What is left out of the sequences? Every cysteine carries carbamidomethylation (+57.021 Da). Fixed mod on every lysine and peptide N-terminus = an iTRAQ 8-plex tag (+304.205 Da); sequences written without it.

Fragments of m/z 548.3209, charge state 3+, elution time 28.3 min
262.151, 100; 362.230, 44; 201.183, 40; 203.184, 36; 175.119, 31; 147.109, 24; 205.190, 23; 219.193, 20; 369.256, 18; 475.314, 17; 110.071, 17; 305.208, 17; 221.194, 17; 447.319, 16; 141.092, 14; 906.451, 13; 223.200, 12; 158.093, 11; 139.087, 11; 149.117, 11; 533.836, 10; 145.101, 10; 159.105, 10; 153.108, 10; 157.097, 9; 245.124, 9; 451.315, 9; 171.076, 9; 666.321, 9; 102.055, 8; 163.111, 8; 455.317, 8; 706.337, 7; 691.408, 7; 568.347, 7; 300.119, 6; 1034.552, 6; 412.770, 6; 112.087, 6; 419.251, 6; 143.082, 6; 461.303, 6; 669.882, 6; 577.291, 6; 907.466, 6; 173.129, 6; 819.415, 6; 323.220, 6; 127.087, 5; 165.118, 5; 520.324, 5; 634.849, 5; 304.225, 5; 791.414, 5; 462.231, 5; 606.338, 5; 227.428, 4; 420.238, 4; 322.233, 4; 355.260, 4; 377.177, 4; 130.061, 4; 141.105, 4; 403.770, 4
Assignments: y1 = 175.119, y2 = 262.151, y3 = 377.177, y5 = 577.291, y6 = 706.337, y7 = 819.415, y8 = 906.451, b1++ = 369.256, b2++ = 412.770, b4++ = 533.836, b7++ = 691.408, y1-NH3 = 158.093, y2-NH3 = 245.124, b2-H2O++ = 403.770, b5-H2O++ = 568.347, Imm-E = 102.055, Imm-R-NH3 = 112.087
Best hit: KSLESIN(+0.98)SR (prob. 99%)
PTMs: deamidation on N7; Calculated mass: 1641.9511 Da; Precursor error: -6.2 ppm; Intensity explained: 33%; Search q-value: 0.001; Neutral mass: 1641.941 Da; Residues whose order the peaks leave open: S5-I6

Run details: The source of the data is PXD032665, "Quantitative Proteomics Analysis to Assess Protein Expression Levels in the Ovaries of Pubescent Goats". Taxon: Capra hircus. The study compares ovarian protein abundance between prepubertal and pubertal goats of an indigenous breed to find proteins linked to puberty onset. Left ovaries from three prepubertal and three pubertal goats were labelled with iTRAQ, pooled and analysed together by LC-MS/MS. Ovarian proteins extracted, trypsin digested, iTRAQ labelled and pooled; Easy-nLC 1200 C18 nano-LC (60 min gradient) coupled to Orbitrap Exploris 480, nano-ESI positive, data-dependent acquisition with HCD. Experimental condition: strain: Anhui white goat; material: ovary; itraq mix: prepubertal and pubertal ovaries. For digestion, trypsin was used.